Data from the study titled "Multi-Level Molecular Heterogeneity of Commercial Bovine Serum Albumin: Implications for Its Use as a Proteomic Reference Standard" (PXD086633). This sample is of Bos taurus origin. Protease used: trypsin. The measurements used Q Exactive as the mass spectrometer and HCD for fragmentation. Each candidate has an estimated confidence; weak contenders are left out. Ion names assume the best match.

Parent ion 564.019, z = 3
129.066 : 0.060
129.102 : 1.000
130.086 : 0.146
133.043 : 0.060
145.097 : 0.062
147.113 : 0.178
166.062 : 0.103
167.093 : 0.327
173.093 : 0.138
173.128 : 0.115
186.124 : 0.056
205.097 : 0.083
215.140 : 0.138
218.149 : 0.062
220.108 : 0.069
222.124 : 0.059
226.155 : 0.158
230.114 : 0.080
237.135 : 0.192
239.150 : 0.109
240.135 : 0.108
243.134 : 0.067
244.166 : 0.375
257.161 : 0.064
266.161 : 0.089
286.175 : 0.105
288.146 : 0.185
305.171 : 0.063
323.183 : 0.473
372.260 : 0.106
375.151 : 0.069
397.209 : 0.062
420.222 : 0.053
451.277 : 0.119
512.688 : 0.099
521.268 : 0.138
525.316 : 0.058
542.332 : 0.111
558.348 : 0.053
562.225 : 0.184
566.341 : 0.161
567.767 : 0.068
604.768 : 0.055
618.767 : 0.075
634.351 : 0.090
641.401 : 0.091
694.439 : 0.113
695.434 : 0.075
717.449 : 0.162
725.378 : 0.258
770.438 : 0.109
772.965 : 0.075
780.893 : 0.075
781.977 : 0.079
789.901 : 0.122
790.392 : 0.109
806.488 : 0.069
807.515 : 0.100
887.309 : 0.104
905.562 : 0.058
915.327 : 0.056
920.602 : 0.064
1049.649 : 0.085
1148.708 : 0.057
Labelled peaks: 147.113 [y1]; 244.166 [y2]; 372.260 [y3]; 566.341 [y4]; 694.439 [y5]; 807.515 [y6]; 920.602 [y7]; 1049.649 [y8]; 1148.708 [y9]; 717.449 [y12++]; 257.161 [b2]; 542.332 [b5]; 641.401 [b6]; 770.438 [b7]; 129.102 [y1-H2O]; 130.086 [y1-NH3]; 226.155 [y2-H2O]; 772.965 [y13-NH3++]; 239.150 [b2-H2O]; 240.135 [b2-NH3]; 558.348 [precursor-NH3+++]; 286.175 [TAL internal]; 451.277 [KH[Carbamidomethyl]K internal]
Best candidate: KQTALVELLKH[Carbamidomethyl]KPK (70%)